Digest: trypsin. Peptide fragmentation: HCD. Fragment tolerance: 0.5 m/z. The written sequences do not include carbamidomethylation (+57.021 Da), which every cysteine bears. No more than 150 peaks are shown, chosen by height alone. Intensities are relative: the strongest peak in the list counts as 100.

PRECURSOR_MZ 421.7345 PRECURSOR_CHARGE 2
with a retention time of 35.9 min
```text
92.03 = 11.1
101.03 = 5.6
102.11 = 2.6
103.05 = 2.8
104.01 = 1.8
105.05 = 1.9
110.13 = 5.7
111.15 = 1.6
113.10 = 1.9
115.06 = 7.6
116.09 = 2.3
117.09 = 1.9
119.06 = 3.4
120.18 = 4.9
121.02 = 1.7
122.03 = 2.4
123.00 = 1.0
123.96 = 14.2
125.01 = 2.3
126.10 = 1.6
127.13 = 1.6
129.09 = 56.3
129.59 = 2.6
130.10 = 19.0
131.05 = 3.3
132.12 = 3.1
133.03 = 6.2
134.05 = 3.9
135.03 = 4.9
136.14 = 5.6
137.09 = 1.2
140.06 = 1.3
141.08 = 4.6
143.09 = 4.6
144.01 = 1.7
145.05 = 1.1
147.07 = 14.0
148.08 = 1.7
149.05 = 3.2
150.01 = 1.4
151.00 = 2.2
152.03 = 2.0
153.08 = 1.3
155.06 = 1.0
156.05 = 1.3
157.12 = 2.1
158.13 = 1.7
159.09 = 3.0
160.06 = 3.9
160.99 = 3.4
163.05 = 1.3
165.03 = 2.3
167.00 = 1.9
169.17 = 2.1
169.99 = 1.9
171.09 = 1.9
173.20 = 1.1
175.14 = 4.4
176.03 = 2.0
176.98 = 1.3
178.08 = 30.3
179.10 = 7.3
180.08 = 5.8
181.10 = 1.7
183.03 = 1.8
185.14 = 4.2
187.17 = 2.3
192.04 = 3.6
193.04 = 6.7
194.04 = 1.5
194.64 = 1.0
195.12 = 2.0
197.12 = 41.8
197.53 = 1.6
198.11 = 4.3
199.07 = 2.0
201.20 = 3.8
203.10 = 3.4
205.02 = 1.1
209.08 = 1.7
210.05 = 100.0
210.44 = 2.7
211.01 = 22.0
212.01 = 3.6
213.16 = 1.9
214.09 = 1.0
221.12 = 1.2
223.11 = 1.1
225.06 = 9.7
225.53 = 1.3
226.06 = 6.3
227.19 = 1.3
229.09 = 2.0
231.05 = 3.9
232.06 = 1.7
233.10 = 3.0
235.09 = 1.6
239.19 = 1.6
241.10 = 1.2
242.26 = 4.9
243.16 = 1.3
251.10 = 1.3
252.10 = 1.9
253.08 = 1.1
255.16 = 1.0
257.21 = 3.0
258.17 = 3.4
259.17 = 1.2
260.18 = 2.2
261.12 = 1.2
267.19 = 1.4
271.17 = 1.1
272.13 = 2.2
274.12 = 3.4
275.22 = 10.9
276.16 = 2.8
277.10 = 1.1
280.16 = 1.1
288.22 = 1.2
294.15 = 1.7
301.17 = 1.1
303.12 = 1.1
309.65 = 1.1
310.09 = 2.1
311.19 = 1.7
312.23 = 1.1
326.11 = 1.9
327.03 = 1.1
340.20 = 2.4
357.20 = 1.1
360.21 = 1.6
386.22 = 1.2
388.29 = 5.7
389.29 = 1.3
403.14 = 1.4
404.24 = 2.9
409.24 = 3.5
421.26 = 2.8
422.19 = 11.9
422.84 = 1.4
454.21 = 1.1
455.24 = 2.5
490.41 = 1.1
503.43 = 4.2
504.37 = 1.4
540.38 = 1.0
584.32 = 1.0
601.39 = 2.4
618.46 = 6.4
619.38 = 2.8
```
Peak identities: none made
Proposed peptides: unassigned
Observed mass: 841.454 Da